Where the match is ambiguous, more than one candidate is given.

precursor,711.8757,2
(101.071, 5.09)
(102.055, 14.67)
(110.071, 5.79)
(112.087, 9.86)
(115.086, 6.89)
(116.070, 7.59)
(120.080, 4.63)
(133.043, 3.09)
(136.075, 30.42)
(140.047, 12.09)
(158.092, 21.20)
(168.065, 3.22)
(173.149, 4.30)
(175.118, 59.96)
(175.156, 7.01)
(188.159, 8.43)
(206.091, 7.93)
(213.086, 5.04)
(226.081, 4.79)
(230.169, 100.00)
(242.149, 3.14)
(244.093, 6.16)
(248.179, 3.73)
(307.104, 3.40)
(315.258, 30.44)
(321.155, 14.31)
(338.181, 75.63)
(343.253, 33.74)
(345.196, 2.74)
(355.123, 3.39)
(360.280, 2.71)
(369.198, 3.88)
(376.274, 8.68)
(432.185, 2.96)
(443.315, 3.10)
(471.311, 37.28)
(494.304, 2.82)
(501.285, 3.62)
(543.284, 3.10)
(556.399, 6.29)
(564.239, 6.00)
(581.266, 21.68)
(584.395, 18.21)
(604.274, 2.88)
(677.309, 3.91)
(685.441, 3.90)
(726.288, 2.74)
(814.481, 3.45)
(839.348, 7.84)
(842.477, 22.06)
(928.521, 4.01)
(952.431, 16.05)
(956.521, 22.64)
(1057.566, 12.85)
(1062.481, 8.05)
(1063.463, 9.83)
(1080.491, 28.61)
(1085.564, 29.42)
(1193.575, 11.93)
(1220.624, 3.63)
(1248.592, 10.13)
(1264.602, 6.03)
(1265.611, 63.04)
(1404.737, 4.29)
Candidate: [TMT6plex]-IQLEENEYR [99%]
Molecular formula: C59[13C]4H100N15[15N]O21; Calculated mass: 1421.7353 Da; Precursor mass error: +1.1 ppm; Bonds covered: 7 of 8; Neutral mass: 1421.737 Da; Cleavage: one end was not made by the enzyme; Order not fixed by the main ion series: none
Fragment assignments: [(101.071, "imm(Q)"), (102.055, "imm(E)"), (112.087, "imm(R-NH3)"), (136.075, "imm(Y)"), (158.092, "y1-NH3"), (175.118, "y1"), (226.081, "internal EN-H2O"), (230.169, "cleaved tag"), (242.149, "internal QL"), (244.093, "internal EN"), (315.258, "a1"), (321.155, "y2-NH3"), (338.181, "y2"), (343.253, "b1"), (443.315, "a2"), (471.311, "b2"), (556.399, "a3"), (564.239, "y4-NH3"), (581.266, "y4"), (584.395, "b3"), (814.481, "a5"), (839.348, "y6"), (842.477, "b5"), (928.521, "a6"), (952.431, "y7"), (956.521, "b6"), (1057.566, "a7"), (1062.481, "y8-H2O"), (1063.463, "y8-NH3"), (1080.491, "y8"), (1085.564, "b7")]

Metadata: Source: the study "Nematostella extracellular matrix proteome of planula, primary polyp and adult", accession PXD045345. The sample under study is from Nematostella vectensis. Sample details: material: decellularized mesoglea (extracellular matrix). Digestion: trypsin. The peptides were measured on Q Exactive.